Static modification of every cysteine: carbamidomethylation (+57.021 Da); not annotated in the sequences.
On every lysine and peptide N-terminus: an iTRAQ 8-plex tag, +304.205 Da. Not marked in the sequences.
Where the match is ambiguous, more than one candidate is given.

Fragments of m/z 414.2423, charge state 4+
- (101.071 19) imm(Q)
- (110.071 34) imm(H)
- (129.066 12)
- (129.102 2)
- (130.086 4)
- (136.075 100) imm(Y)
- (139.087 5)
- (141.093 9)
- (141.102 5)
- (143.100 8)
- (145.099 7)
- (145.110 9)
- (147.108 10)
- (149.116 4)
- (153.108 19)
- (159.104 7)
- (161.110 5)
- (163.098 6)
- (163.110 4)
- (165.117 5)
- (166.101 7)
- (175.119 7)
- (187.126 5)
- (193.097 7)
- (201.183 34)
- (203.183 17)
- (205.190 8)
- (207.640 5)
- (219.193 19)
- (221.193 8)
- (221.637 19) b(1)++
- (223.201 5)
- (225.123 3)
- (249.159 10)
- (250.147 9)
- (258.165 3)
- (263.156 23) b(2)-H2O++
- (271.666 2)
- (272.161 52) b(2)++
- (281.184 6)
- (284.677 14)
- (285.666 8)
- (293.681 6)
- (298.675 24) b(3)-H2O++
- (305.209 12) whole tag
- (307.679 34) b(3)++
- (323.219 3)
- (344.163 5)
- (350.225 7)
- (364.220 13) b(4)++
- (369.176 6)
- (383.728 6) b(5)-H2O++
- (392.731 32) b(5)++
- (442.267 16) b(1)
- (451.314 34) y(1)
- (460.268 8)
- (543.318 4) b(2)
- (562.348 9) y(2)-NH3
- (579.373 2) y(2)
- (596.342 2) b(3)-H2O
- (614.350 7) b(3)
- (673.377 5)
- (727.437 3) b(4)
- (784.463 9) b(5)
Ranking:
  HTALGYQQK - 99%
Modifications: only the fixed ones | Formula: C60[13C]14H120N20[15N]2O20 | Calculated mass: 1652.9460 Da | Error: -3.5 ppm | Intensity explained: 58% | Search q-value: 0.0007

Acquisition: This one is from Prorocentrum donghaiense. Conditions of this sample: material: cells; medium: K medium in filtered seawater (30 psu); itraq mix: 19, 22, 25 and 28 °C, two biological replicates each. Protein digestion was performed with trypsin. Run on Q Exactive, fragmented with HCD.